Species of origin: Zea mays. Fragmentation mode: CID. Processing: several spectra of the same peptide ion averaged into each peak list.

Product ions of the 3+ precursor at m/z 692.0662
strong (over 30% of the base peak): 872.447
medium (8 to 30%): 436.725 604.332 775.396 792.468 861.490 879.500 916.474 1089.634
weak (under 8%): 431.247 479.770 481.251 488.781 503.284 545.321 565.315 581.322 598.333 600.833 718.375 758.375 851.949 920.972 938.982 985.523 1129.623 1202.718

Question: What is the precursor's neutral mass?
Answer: Computed: 2073.177 Da. Method: (m/z − 1.00728) × 3.

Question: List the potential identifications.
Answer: MLHVVLVSPLIPGNTGSIAR
P(correct): 99%
Other possibilities: n/a

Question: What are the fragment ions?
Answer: 503.284 (y5); 604.332 (y6 +T); 718.375 (y7 +N); 775.396 (y8 +G); 872.447 (y9 +P); 436.725 (y9 2+); 985.523 (y10 +I); 598.333 (y12 2+ +PL); 481.251 (b4); 792.468 (b7 +VLV); 879.500 (b8 +S); 488.781 (b9 2+ +P); 1089.634 (b10 +L); 545.321 (b10 2+); 1202.718 (b11 +I); 758.375 (y8-NH3); 861.490 (b8-H2O); 431.247 (b8-H2O 2+); 479.770 (b9-H2O 2+)

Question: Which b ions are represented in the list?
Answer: b4, b7, b8, b9, b10 and b11.

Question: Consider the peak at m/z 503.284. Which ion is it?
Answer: That's y5 at m/z 503.284, in other words the last 5 residues (GSIAR), charge 1+.

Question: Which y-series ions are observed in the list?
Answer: y5, y6, y7, y8, y9, y10 and y12.